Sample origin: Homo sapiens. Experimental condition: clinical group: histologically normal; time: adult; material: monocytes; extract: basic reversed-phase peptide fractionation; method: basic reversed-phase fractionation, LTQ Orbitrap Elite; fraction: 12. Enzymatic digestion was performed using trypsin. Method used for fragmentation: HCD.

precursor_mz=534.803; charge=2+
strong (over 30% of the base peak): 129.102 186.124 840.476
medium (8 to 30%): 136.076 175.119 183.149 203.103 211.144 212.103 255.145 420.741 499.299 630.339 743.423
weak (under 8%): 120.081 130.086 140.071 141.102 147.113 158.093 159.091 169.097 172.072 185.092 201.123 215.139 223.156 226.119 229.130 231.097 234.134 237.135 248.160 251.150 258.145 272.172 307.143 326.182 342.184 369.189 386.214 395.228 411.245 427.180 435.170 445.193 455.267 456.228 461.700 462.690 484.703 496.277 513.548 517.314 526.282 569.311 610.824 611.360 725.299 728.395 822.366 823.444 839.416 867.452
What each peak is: 175.119 [y1 +R], 272.172 [y2 +P], 386.214 [y3 +N], 499.299 [y4 +L], 630.339 [y5 +M], 743.423 [y6 +L], 840.476 [y7 +P], 420.741 [y7²⁺], 229.130 [b2 +(carb)-GK], 326.182 [b3 +P], 158.093 [y1-NH3], 255.145 [y2-NH3], 369.189 [y3-NH3], 823.444 [y7-NH3], 212.103 [b2-NH3], 183.149 [internal-PL-CO], 211.144 [internal-PL], 342.184 [internal-PLM], 455.267 [internal-PLML], 456.228 [internal-MLNP], 569.311 [internal-PLMLN]
Putative peptide: (carb)-GKPLMLNPR
Probability correct: 99%
Other candidates: n/a
Mods: carbamylation on the N-terminus | Molecular formula: C46H81N15O12S | Theoretical neutral mass: 1067.5910 Da | Bonds covered: 7 of 8 | Order not fixed by the main ion series: G1-K2